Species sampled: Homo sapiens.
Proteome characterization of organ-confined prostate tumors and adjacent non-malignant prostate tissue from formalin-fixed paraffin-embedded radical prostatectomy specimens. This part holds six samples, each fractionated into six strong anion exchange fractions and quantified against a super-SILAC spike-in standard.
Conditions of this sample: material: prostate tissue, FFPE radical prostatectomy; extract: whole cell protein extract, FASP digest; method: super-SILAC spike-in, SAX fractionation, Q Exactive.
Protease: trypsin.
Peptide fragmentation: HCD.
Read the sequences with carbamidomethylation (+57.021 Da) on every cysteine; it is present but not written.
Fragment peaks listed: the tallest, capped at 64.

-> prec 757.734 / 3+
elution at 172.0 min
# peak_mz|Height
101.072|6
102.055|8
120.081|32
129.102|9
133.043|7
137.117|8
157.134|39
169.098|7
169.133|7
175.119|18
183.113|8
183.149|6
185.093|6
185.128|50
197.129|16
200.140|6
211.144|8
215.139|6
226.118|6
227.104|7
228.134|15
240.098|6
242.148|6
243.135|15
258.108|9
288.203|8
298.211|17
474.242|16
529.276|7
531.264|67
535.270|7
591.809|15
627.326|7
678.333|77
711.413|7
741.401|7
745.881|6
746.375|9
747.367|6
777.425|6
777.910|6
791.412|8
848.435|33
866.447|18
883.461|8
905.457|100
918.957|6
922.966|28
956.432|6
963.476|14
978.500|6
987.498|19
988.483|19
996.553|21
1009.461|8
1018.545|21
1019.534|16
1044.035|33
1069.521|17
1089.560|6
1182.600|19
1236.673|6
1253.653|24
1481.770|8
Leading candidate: ALLEGADRGLGEALGGLFGGGGQR - 0.99
Modified residues: none | Molecular formula: C97H159N31O32 | Monoisotopic mass: 2270.1767 Da | Explained intensity: 73% | Cleavages seen: 14 of 23 | Protein: Calpain small subunit 2 (CAPNS2, Q96L46) | Order taken from the database: A1-L2, G5-G9, G11-E12, G20-Q23
Marked peaks: imm. Q (101.072), imm. E (102.055), imm. F (120.081), a2+ (157.134), y1+ (175.119), b2+ (185.128), int(LE-CO) (215.139), int(GLG) (228.134), int(EGA-H2O) (240.098), int(ALG) (242.148), int(LE) (243.135), int(EGA) (258.108), b3+ (298.211), y5+ (474.242), y6+ (531.264), b12++ (591.809), b13++ (627.326), y7+ (678.333), y8+ (791.412), y9+ (848.435), b9-NH3+ (866.447), b9+ (883.461), y10+ (905.457), y20++ (922.966), y21-H2O++ (978.500), y21++ (987.498), b10+ (996.553), y11+ (1018.545), y22++ (1044.035), b12+ (1182.600), b13+ (1253.653)